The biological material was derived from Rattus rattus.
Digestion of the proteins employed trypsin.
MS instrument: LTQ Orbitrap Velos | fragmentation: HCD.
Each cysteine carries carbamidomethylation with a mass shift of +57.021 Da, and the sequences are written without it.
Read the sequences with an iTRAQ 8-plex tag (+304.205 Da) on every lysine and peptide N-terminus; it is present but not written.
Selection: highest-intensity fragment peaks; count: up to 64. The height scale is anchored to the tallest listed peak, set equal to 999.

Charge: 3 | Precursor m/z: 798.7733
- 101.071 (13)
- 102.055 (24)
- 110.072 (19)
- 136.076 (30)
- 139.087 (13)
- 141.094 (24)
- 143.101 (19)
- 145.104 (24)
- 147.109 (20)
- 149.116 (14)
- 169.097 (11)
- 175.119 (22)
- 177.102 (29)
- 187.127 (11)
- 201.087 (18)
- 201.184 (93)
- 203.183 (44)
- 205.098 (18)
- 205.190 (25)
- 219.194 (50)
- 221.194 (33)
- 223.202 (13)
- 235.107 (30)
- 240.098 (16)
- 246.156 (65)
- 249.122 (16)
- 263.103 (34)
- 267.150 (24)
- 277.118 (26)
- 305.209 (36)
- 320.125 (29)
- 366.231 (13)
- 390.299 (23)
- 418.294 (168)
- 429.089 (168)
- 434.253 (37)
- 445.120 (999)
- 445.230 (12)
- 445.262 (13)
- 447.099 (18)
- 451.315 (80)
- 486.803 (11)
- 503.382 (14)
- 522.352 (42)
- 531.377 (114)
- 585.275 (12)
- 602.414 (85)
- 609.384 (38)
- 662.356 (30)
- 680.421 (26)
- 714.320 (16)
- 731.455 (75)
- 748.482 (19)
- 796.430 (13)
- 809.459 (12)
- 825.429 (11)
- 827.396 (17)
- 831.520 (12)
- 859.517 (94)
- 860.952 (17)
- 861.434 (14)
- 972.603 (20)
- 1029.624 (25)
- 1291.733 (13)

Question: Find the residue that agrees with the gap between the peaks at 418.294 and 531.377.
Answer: Gap of 113.083 observed, consistent with residue mass 113.084 for leucine or isoleucine (L/I).

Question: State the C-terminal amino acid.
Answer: That is lysine (K).

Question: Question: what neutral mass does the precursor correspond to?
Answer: The expression (m/z − 1.00728) × 3 evaluates to 2393.298 Da.

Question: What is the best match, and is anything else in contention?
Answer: LLAEQLGFDFFEASAK
How sure: high, 99%

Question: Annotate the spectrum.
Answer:
  101.071 Imm-Q
  102.055 Imm-E
  305.209 whole tag
  320.125 internal-GFD
  390.299 a1
  418.294 b1
  451.315 y1
  503.382 a2
  522.352 y2
  531.377 b2
  602.414 b3
  609.384 y3
  680.421 y4
  731.455 b4
  809.459 y5
  831.520 a5
  859.517 b5
  972.603 b6
  1029.624 b7

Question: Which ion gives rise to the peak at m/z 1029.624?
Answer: The peak at m/z 1029.624 comes from b7, that is, the first 7 residues (LLAEQLG), charge 1+.

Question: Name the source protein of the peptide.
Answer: Ras-related protein Rab-3B (Rab3b, Q63941, Rattus norvegicus), residues 152 to 167.